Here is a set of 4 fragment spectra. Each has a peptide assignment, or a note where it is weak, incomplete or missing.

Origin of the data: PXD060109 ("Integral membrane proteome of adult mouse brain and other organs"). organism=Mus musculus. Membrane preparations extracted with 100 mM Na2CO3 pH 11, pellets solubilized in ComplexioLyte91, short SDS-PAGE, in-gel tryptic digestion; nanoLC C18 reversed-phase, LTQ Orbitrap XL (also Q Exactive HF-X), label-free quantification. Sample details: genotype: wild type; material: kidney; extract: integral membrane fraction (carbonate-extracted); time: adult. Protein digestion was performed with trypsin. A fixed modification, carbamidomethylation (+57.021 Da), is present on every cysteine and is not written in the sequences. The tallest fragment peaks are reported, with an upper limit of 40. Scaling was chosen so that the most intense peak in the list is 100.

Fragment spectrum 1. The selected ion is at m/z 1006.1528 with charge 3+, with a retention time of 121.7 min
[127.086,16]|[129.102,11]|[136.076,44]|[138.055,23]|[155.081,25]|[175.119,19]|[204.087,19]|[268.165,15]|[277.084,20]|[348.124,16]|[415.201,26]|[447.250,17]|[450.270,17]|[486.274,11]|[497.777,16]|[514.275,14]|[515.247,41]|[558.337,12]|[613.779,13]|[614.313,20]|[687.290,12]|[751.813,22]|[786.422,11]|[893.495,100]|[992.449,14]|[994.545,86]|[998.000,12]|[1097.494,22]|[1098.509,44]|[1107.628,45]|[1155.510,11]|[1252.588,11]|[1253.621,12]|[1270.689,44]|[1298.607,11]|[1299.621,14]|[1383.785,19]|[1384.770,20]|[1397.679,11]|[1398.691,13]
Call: GPIM(ox)VNSNYYAM(ox)EMLYITPTHIQAAR
Certainty: 65%
Other candidates: GPIM(ox)VNSNYYAMEM(ox)LYITPTHIQAAR (30%)
These differ only in where the modification sits.
Precursor neutral mass: 3015.437 Da
Peaks accounted for (best match): 175.119 y1; 558.337 y5; 893.495 y8; 447.250 y8++; 994.545 y9; 497.777 y9++; 1107.628 y10; 1270.689 y11; 1383.785 y12; 155.081 b2; 268.165 b3; 415.201 b4; 514.275 b5; 992.449 b9; 1155.510 b10; 450.270 b5-CH4SO; 127.086 a2; 486.274 a5; 277.084 M(ox)E internal; 348.124 AM(ox)E internal; 136.076 immonium Y

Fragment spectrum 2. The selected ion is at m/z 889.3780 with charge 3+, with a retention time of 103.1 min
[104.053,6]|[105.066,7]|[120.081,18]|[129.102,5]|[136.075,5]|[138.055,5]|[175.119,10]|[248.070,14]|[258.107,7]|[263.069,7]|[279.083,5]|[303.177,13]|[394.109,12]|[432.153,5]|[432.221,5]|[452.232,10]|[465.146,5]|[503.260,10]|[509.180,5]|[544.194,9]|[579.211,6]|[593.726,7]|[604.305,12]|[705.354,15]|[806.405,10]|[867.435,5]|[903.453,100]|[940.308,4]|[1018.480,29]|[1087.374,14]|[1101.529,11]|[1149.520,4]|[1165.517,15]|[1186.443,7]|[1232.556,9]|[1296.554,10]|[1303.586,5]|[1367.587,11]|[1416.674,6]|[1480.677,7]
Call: SCTTESCNFVLAMM(ox)DPTTTAEQR
Certainty: 90%
Other candidates: SCTTESCNFVLAM(ox)MDPTTTAEQR (10%)
These differ only in where the modification sits.
Calculated monoisotopic mass: 2665.1128 Da; Explained intensity: 87%; Precursor neutral mass: 2665.112 Da; Order not fixed by the main ion series: S1-C2, T3-E5, S6-N8
Peaks accounted for (best match): 175.119 y1; 303.177 y2; 432.221 y3; 503.260 y4; 604.305 y5; 705.354 y6; 806.405 y7; 903.453 y8; 452.232 y8++; 1018.480 y9; 1165.517 y10; 1296.554 y11; 1367.587 y12; 1480.677 y13; 248.070 b2; 579.211 b5; 940.308 b8; 1087.374 b9; 1186.443 b10; 1232.556 y11-CH4SO; 1303.586 y12-CH4SO; 1416.674 y13-CH4SO; 432.153 b4-H2O; 258.107 EQ internal; 263.069 M(ox)D internal; 279.083 MM(ox) internal; 394.109 MM(ox)D internal; 465.146 AMM(ox)D internal; 509.180 SCNF internal; 104.053 immonium M; 120.081 immonium F

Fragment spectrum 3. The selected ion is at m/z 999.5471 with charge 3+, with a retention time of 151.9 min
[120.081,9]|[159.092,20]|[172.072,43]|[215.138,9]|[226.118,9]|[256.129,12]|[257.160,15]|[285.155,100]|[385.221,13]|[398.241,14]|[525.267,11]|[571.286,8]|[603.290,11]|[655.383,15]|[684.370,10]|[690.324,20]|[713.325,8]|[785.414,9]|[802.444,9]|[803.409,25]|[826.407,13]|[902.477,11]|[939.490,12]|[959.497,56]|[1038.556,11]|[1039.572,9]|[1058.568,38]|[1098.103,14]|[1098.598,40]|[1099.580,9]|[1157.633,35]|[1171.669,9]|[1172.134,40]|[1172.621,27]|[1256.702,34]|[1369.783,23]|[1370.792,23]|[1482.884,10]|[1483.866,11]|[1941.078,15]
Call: NGIITGVFPASPSSWLIVVVGVISSMHTK
Certainty: 99%
Other candidates: none in contention
Calculated monoisotopic mass: 2995.6205 Da; Explained intensity: 72%; Precursor neutral mass: 2995.619 Da; Order not fixed by the main ion series: N1-G2, T5-V7, P9-W15, S25-M26, H27-K29
Peaks accounted for: 385.221 y3; 603.290 y5; 690.324 y6; 803.409 y7; 902.477 y8; 959.497 y9; 1058.568 y10; 1157.633 y11; 1256.702 y12; 1369.783 y13; 1482.884 y14; 1098.103 y21++; 172.072 b2; 285.155 b3; 398.241 b4; 655.383 b7; 802.444 b8; 785.414 b8-NH3; 257.160 a3; 215.138 IT internal; 256.129 PAS internal; 571.286 PSSWL internal; 684.370 PSSWLI internal; 120.081 immonium F; 159.092 immonium W; 1370.792 y13 iso1

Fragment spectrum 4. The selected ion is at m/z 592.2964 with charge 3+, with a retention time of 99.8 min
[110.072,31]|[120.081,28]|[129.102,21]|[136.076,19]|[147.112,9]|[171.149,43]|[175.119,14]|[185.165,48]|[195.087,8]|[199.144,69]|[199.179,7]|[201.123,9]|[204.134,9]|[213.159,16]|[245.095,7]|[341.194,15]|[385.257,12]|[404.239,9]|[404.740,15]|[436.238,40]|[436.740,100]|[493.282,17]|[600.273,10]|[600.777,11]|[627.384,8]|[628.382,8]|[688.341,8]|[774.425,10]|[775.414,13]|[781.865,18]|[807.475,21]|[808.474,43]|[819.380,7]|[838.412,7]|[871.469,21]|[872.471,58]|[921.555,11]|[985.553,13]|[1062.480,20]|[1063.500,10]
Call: VLLSYHGWMFAEHGK
Certainty: 99%
Other candidates: none in contention
Calculated monoisotopic mass: 1773.8661 Da; Explained intensity: 33%; Precursor neutral mass: 1773.867 Da; Order not fixed by the main ion series: L3-Y5, G7-W8, F10-E12
Peaks accounted for: 147.112 y1; 204.134 y2; 341.194 y3; 688.341 y6; 819.380 y7; 1062.480 y9; 600.273 y10++; 781.865 y13++; 838.412 y14++; 213.159 b2; 129.102 y1-H2O; 185.165 a2; 110.072 immonium H; 120.081 immonium F; 136.076 immonium Y; 600.777 y10++ iso1